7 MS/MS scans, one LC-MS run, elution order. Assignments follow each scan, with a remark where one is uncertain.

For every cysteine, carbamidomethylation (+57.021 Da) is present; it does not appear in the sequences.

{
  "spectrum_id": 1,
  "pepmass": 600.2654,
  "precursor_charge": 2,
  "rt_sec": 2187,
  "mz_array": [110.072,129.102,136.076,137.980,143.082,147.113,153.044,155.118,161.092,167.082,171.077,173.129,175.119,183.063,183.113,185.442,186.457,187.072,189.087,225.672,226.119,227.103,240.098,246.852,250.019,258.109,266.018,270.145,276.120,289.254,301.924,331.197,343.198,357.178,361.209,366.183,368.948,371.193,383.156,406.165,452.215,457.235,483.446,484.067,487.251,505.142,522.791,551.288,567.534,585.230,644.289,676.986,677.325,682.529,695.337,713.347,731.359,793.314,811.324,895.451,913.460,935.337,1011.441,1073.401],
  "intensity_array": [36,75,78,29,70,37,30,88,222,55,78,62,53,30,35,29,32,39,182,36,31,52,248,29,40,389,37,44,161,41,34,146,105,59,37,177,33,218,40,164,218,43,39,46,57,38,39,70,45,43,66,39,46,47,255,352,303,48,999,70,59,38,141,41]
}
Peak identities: y1 at 147.113; y3 at 331.197; y5 at 585.230; y7 at 811.324; y7++ at 406.165; y9 at 1011.441; b2 at 189.087; b3 at 276.120; y1-H2O at 129.102; y5-H3PO4 at 487.251; y7-H3PO4 at 713.347; y7-H2O at 793.314; y7-H3PO4++ at 357.178; y9-H3PO4 at 913.460; y9-H3PO4++ at 457.235; b2-H2O at 171.077; b3-H2O at 258.109; b4-H2O at 371.193; a2 at 161.092; internal-PE at 227.103
Candidate sequences: {"TSSLPESS(ph)PSK": "75%", "TSSLPES(ph)SPSK": "25%"}
Neutral mass: 1198.516 Da

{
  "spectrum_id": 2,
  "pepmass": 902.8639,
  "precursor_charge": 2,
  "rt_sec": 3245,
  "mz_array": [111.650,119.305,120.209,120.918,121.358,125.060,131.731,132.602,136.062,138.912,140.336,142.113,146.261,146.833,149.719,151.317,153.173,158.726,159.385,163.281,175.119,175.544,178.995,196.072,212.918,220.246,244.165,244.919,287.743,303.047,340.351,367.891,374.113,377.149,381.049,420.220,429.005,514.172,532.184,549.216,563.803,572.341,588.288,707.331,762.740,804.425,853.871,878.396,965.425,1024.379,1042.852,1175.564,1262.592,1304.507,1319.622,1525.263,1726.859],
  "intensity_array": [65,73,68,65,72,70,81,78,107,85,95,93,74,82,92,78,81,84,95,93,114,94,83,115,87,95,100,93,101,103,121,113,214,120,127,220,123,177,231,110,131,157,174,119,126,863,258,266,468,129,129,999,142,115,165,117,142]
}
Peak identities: y1 at 175.119; y4 at 420.220; y7 at 707.331; y9 at 878.396; y10 at 965.425; y12 at 1175.564; y12++ at 588.288; y13 at 1262.592; y14 at 1319.622; b6-H3PO4 at 532.184; prec-H3PO4++ at 853.871
Candidate sequences: {"S(ph)ASCGSPLSGNTGEGTSR": "55%", "SAS(ph)CGSPLSGNTGEGTSR": "35%"}
Neutral mass: 1803.713 Da

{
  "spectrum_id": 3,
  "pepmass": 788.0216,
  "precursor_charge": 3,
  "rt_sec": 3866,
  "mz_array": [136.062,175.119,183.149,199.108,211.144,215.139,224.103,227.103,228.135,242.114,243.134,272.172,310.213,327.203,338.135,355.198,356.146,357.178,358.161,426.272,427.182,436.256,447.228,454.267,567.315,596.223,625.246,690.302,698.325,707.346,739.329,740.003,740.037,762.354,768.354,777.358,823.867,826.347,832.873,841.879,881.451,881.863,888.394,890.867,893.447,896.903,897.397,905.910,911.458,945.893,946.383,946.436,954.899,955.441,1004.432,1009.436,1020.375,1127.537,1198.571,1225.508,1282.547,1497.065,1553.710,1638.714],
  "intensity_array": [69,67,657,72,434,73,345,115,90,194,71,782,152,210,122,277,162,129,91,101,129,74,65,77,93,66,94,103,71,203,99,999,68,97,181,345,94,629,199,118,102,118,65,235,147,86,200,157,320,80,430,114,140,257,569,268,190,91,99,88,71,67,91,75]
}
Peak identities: y1 at 175.119; y2 at 272.172; y8 at 1009.436; y10 at 1225.508; y14++ at 826.347; y15++ at 890.867; y16++ at 954.899; y17++ at 1004.432; y19+++ at 740.003; b3 at 242.114; b4 at 355.198; b5 at 454.267; y8-H3PO4 at 911.458; y10-H3PO4 at 1127.537; y11-H3PO4 at 1198.571; y14-H3PO4 at 1553.710; y14-H3PO4++ at 777.358; y15-H3PO4++ at 841.879; y15-H2O++ at 881.863; y16-H3PO4++ at 905.910; y16-H2O++ at 945.893; y16-NH3++ at 946.383; y17-H3PO4++ at 955.441; b3-H2O at 224.103; b5-H2O at 436.256; a4 at 327.203; a5 at 426.272; internal-PI-CO at 183.149; internal-EP-CO at 199.108; internal-PI at 211.144; internal-EP at 227.103; internal-VQ at 228.135; internal-PIV at 310.213; internal-EPE-H2O at 338.135; internal-EPE at 356.146; internal-VQE at 357.178; internal-PEEA at 427.182; internal-PIVQE at 567.315
Candidate sequences: {"GSPIVQEPEEASEPKEESS(ph)PR": "80%", "GSPIVQEPEEASEPKEES(ph)SPR": "15%"}
Neutral mass: 2361.043 Da

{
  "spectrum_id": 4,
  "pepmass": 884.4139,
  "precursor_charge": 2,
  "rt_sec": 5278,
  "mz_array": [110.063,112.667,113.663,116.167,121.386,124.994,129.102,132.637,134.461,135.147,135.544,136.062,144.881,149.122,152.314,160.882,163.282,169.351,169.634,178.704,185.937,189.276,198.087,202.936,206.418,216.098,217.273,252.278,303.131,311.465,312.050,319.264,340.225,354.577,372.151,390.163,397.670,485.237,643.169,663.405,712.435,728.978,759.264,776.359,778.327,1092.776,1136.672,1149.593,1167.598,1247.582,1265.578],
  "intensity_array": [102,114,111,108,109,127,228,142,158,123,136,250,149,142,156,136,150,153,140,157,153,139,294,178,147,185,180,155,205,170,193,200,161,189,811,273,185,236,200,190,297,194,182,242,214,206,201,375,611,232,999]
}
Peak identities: y6 at 712.435; y11 at 1265.578; b3 at 303.131; b4 at 390.163; y1-H2O at 129.102; y11-H3PO4 at 1167.598; y11-H2O at 1247.582; b4-H2O at 372.151; b5-H2O at 485.237
Candidate sequences: {"SSQSLPSDSS(ph)PQLQVK": "65%", "SSQSLPSDS(ph)SPQLQVK": "20%", "SSQSLPS(ph)DSSPQLQVK": "5%"}
Neutral mass: 1766.813 Da

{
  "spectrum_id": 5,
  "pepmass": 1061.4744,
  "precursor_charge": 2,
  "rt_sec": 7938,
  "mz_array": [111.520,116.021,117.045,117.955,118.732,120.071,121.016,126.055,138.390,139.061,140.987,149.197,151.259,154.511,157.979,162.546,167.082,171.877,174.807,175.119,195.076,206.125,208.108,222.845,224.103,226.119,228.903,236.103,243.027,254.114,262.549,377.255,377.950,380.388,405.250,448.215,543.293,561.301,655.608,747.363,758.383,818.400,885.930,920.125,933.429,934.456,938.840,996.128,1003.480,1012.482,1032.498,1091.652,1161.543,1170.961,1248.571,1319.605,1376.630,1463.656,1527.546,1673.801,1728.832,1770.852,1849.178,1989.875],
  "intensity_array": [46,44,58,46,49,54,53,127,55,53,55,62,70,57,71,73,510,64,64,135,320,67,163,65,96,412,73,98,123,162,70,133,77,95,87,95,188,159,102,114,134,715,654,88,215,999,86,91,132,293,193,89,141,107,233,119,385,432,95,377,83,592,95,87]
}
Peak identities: y1 at 175.119; y4 at 448.215; y5 at 561.301; y7 at 747.363; y8 at 818.400; y9 at 933.429; y10 at 1032.498; y11 at 1161.543; y12 at 1248.571; y13 at 1319.605; y14 at 1376.630; y15 at 1463.656; y17 at 1673.801; y18 at 1770.852; y18++ at 885.930; y19++ at 934.456; y5-H2O at 543.293; b3-H3PO4 at 254.114; prec-H3PO4++ at 1012.482; internal-PPPL at 405.250
Candidate sequences: {"S(ph)SPPPLSGASEVDAGELGSER": "50%", "SS(ph)PPPLSGASEVDAGELGSER": "45%"}
Neutral mass: 2120.934 Da

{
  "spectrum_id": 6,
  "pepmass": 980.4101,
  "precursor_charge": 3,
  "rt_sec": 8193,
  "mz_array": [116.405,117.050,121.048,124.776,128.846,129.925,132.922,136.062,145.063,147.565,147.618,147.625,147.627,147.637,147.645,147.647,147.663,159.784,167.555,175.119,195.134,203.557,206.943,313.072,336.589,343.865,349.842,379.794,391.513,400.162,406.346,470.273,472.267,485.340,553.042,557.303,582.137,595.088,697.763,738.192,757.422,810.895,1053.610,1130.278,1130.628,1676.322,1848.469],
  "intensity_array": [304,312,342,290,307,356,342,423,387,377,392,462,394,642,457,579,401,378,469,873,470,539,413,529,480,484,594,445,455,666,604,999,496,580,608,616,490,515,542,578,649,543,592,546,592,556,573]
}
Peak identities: y1 at 175.119; y4 at 470.273; y5 at 557.303; y7 at 757.422; b3 at 400.162
Candidate sequences: {"DHFPIEEAEEEDTSS(ph)QEESISPTPR": "30%", "DHFPIEEAEEEDTS(ph)SQEESISPTPR": "20%", "DHFPIEEAEEEDT(ph)SSQEESISPTPR": "10%", "something else": "40%"}
Neutral mass: 2938.208 Da

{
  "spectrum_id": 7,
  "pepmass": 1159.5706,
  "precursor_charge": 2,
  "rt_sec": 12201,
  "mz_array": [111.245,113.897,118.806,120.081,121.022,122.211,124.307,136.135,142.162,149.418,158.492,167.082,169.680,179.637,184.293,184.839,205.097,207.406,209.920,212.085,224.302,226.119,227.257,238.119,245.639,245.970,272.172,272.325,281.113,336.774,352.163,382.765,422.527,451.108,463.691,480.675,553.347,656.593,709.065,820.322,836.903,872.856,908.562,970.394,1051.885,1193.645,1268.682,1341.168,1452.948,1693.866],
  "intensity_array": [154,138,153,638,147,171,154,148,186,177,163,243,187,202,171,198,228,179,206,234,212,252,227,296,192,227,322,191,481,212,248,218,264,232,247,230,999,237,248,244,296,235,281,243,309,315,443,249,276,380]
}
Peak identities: y2 at 272.172; y5 at 553.347; y8 at 908.562; y12 at 1268.682; y11-H2O at 1193.645; y16-H3PO4 at 1693.866
Candidate sequences: {"TSPQLS(ph)ENLGTSDLELPAIPR": "65%", "TS(ph)PQLSENLGTSDLELPAIPR": "10%", "something else": "25%"}
Neutral mass: 2317.127 Da

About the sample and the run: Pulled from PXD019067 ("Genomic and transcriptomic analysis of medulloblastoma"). Taxon: Mus musculus. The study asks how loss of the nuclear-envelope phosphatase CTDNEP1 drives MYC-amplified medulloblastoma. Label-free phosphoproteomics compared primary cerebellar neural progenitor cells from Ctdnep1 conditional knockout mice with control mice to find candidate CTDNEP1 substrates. Sample conditions: material: cerebellar neural progenitor cells (primary culture); extract: phosphopeptides. The protease here was trypsin. Mass spectrometer used: LTQ Orbitrap Elite.